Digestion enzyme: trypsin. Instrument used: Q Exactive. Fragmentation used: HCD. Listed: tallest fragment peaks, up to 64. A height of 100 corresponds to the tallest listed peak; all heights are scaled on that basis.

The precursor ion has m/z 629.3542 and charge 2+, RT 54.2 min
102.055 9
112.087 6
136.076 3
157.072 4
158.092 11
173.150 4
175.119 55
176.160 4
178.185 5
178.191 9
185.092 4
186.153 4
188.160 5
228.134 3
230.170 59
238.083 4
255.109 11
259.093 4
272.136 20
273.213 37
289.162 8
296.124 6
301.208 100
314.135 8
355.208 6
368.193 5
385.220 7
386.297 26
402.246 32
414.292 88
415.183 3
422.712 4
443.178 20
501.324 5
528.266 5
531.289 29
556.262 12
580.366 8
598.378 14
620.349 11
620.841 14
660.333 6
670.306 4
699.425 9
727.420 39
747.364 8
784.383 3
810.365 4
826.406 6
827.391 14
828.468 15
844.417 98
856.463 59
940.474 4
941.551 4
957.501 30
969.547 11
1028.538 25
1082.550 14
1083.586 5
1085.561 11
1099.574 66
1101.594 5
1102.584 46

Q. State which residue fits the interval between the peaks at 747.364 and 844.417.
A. The match is proline (P): gap 97.053, residue mass 97.053.

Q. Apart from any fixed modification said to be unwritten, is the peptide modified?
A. Yes. To report: a TMT 6/10/11-plex tag on the N-terminus.

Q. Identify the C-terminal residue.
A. Arginine, R.

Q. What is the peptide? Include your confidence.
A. [TMT6plex]-ALPSEELNR
Certainty: high, 99%

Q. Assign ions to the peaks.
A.
- 102.06: imm(E)
- 112.09: imm(R-NH3)
- 158.09: y1-NH3
- 175.12: y1
- 185.09: PS internal
- 228.13: LN internal
- 230.17: whole tag
- 259.09: EE internal
- 272.14: y2-NH3
- 273.21: a1
- 289.16: y2
- 296.12: PSE-H2O internal
- 301.21: b1
- 314.14: PSE internal
- 385.22: y3-NH3
- 386.30: a2
- 402.25: y3
- 414.29: b2
- 422.71: y7^2+
- 443.18: PSEE internal
- 531.29: y4
- 556.26: PSEEL internal
- 580.37: b4-H2O
- 598.38: b4
- 620.35: prec-H2O^2+
- 620.84: prec-NH3^2+
- 660.33: y5
- 670.31: PSEELN internal
- 699.43: a5
- 727.42: b5
- 747.36: y6
- 826.41: y7-H2O
- 827.39: y7-NH3
- 828.47: a6
- 844.42: y7
- 856.46: b6
- 940.47: y8-NH3
- 941.55: a7
- 957.50: y8
- 969.55: b7
- 1083.59: b8

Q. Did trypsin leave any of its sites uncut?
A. There are none.